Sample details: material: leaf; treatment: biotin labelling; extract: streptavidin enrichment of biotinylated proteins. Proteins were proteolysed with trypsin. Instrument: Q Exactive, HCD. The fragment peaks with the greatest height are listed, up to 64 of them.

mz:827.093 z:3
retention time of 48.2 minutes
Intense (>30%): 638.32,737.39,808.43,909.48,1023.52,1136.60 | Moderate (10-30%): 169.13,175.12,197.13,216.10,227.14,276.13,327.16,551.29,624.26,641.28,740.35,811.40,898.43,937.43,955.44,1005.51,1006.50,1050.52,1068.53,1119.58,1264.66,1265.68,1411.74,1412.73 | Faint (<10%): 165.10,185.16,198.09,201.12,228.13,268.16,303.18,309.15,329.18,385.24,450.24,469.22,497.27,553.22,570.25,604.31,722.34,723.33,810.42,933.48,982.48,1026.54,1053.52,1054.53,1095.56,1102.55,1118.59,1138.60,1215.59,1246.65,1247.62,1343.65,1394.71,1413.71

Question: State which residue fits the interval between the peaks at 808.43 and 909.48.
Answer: The residue matching the gap of 101.05 is threonine (T), residue mass 101.05.

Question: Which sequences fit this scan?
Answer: QDPTQAVASGIFQINTAVSTFQR
Match probability: 0.99

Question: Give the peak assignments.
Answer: y1 +R = 175.12; y2 +Q = 303.18; y3 +F = 450.24; y4 +T = 551.29; y5 +S = 638.32; y6 +V = 737.39; y7 +A = 808.43; y8 +T = 909.48; y9 +N = 1023.52; y10 +I = 1136.60; y11 +Q = 1264.66; y21(2+) = 1118.59; b5 = 570.25; b6 +A = 641.28; b7 +V = 740.35; b9 +AS = 898.43; b10 +G = 955.44; b11 +I = 1068.53; b12 +F = 1215.59; b13 +Q = 1343.65; y9-H2O = 1005.51; y10-NH3 = 1119.58; y11-H2O = 1246.65; y11-NH3 = 1247.62; y12-NH3 = 1394.71; b5-NH3 = 553.22; b6-NH3 = 624.26; b7-H2O = 722.34; b7-NH3 = 723.33; b10-H2O = 937.43; b11-H2O = 1050.52; a2 = 216.10; internal IN = 228.13; internal FQ = 276.13; internal PTQ-H2O = 309.15; internal PTQ = 327.16; internal INT = 329.18; internal PTQAV = 497.27